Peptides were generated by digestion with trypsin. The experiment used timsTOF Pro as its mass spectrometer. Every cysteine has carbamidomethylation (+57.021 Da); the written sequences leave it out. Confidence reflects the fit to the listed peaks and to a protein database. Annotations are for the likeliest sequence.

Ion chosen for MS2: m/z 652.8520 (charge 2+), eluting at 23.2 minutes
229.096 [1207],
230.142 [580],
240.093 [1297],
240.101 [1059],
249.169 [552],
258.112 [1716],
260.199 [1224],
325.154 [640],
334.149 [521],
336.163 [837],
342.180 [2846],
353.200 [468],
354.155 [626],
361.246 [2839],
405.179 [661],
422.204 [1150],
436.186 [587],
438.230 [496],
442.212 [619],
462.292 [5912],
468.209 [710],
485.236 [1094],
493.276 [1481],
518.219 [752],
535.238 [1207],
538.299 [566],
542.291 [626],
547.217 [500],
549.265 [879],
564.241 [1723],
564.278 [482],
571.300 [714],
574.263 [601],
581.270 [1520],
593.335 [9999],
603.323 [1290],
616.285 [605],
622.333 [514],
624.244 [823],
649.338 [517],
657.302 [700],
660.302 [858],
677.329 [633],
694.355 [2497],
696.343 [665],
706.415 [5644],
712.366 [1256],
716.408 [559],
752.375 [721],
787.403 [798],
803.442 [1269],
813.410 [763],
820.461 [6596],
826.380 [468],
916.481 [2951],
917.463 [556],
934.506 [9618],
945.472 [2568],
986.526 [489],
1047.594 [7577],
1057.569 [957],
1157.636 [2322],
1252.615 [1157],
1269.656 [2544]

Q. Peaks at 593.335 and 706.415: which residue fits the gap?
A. The gap amounts to 113.080; the matching residue is leucine or isoleucine (L/I) at residue mass 113.084.

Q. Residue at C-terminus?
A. Lysine, written K.

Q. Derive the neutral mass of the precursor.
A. Neutral mass = 2 × (m/z − 1.00728) = 1303.689 Da.

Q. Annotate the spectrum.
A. 260.20 = y2 | 361.25 = y3 | 462.29 = y4 | 593.34 = y5 | 706.42 = y6 | 820.46 = y7 | 934.51 = y8 | 1047.59 = y9 | 258.11 = b2 | 485.24 = b4 | 712.37 = b6 | 803.44 = y7-NH3 | 916.48 = y8-H2O | 917.46 = y8-NH3 | 1157.64 = y10-H2O | 240.10 = b2-H2O | 468.21 = b4-NH3 | 581.27 = b5-H2O | 694.36 = b6-H2O | 826.38 = b7-NH3 | 229.10 = int. NN | 342.18 = int. LNN

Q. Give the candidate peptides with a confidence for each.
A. EQLNNLMTTLK (0.99)